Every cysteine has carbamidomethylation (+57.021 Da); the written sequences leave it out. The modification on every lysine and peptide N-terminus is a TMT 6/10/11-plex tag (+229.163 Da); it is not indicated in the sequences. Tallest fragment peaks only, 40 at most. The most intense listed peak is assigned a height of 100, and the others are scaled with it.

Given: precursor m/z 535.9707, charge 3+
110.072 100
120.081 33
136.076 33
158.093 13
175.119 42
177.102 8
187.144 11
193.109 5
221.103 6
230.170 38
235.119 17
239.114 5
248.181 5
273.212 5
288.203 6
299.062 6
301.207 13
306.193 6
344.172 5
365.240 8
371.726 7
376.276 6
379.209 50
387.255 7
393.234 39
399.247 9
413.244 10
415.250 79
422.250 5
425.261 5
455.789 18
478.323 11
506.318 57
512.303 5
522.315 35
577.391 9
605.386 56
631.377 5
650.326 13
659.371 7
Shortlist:
1. YLVHTLGVDGFR, 99%
Theoretical neutral mass: 1604.8878 Da; Precursor error: +1.6 ppm; Explained intensity: 67%; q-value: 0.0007; Measured neutral mass: 1604.890 Da; Residues the ladder does not order: G7-D9, G10-F11
Annotated peaks:
- 110.072: Imm-H
- 120.081: Imm-F
- 136.076: Imm-Y
- 158.093: y1-NH3+
- 175.119: y1+
- 221.103: int(HT-H2O)
- 230.170: intact tag
- 239.114: int(HT)
- 365.240: a1+
- 371.726: b4++
- 379.209: y3+
- 393.234: b1+
- 413.244: b5-H2O++
- 422.250: b5++
- 478.323: a2+
- 506.318: b2+
- 577.391: a3+
- 605.386: b3+
- 650.326: y6+
Likely interfering peptide: ANPFYFDPHLR, charge 3, m/z 535.95; its peaks: y2+ 288.203, b2+ 415.250, y3+ 425.261, b3+ 512.303, y4+ 522.315, b4+ 659.371

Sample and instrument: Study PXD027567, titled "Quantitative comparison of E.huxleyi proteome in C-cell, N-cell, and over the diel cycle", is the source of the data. Source organism: Emiliania huxleyi. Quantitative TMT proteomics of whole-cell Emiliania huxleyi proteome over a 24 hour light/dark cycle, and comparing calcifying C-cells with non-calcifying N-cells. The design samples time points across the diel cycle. For digestion, trypsin was used. Instrument = Q Exactive HF; fragmentation = HCD.